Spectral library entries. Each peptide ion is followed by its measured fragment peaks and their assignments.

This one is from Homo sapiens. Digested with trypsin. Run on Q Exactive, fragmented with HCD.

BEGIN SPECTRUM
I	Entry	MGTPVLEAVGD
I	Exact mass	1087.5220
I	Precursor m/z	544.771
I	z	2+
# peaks
120.081:19%
129.103:29%
130.087:21%
134.045:73% = y1
136.077:17%
143.118:28%
147.113:26%
155.082:13%
157.098:22%
159.092:46%
167.082:17%
169.134:22%
171.113:28%
173.057:20% = y2-H2O
185.093:19%
191.067:100% = y2
197.129:31%
201.088:15%
204.135:36%
214.101:25%
216.099:45%
242.097:83%
243.134:18%
290.139:18% = y3
303.203:37%
310.214:20% = internal PVL
314.171:17% = internal LEA
333.194:16%
341.163:30%
390.215:16%
431.223:13%
439.257:18% = internal PVLE
486.240:15% = b5
487.269:78%
510.296:18% = internal PVLEA
516.285:26%
710.359:16% = b7-H2O
728.365:14% = b7
781.395:24% = b8-H2O
784.440:18%
END SPECTRUM
Confidence: 99%

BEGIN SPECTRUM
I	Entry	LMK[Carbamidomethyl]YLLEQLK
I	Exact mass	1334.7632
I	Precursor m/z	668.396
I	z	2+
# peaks
110.072:3%
120.082:7%
129.103:12% = y1-H2O
130.087:5% = y1-NH3
136.076:21% = Y immonium
141.103:4%
147.114:10% = y1
152.071:7%
155.082:10%
169.098:9%
169.134:9%
175.120:8%
186.125:13%
199.181:9%
201.124:2%
209.093:3%
217.138:8% = a2
218.152:4%
227.176:27%
249.161:8%
260.198:5% = y2
284.125:7%
300.138:4%
329.147:100%
331.235:6%
338.136:18%
340.261:3%
388.257:3% = y3
442.232:15%
451.222:11%
517.304:4% = y4
543.709:5%
546.331:8% = y8(2+)
611.850:4% = y9(2+)
630.388:5% = y5
705.410:4%
743.472:7% = y6
803.374:5%
906.535:11% = y7
1091.654:5% = y8
END SPECTRUM
Confidence: 90%

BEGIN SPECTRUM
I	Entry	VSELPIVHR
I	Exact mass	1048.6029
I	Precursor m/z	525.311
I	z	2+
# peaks
110.072:12% = H immonium
120.081:8%
129.103:4%
136.076:4%
141.102:4%
159.113:21% = a2
169.098:20% = b2-H2O
175.120:20% = y1
183.114:3%
183.150:8% = internal LP-CO
187.108:18% = b2
189.088:3% = internal SE-CO
197.129:4%
199.072:9% = internal SE-H2O
200.140:3%
211.145:5% = internal LP
215.140:5% = internal EL-CO
217.083:15% = internal SE
243.134:3% = internal EL
270.145:3%
295.152:5% = y2-NH3
298.140:39% = b3-H2O
311.195:11% = y5(2+)
311.697:19%
312.177:5% = y2
316.151:15% = b3
330.167:6% = internal SEL
341.220:7%
368.241:5%
411.248:9% = y3
509.314:3%
604.359:4% = y5-NH3
605.362:5%
621.385:61% = y5
622.388:100%
734.473:5% = y6
735.473:16%
863.512:3% = y7
864.518:16%
951.548:19%
END SPECTRUM
Confidence: 99%

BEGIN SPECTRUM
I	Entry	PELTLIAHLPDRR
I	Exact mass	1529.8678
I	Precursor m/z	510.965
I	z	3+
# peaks
110.072:25% = H immonium
166.114:19% = y2(2+)
175.119:59% = y1
187.145:12% = internal LT-CO
199.108:100% = a2
209.104:6% = internal AH
215.140:21% = internal LT
227.103:93% = b2
251.151:7% = internal HL
310.213:13% = internal LTL-H2O
313.210:11% = y2-H2O
314.193:9% = y2-NH3
322.188:12% = internal IAH
326.171:9% = internal LPD
328.223:7% = internal LTL
331.220:55% = y2
340.187:15% = b3
344.182:7% = internal ELT
397.226:10% = y6(2+)
423.225:7% = b4-H2O
432.745:15% = y7(2+)
439.256:6%
489.287:19% = y8(2+)
525.290:16% = y4-H2O
526.272:15% = y4-NH3
536.317:7%
543.301:17% = y4
545.829:22% = y9(2+)
587.843:7% = y10-NH3(2+)
596.353:58% = y10(2+)
639.360:8% = y5-NH3
643.890:11% = y11-H2O(2+)
644.387:14% = y11-NH3(2+)
649.405:11%
652.895:93% = y11(2+)
708.410:21% = y12-H2O(2+)
717.417:67% = y12(2+)
762.492:6%
776.422:8% = y6-NH3
847.459:9% = y7-NH3
END SPECTRUM
Confidence: 99%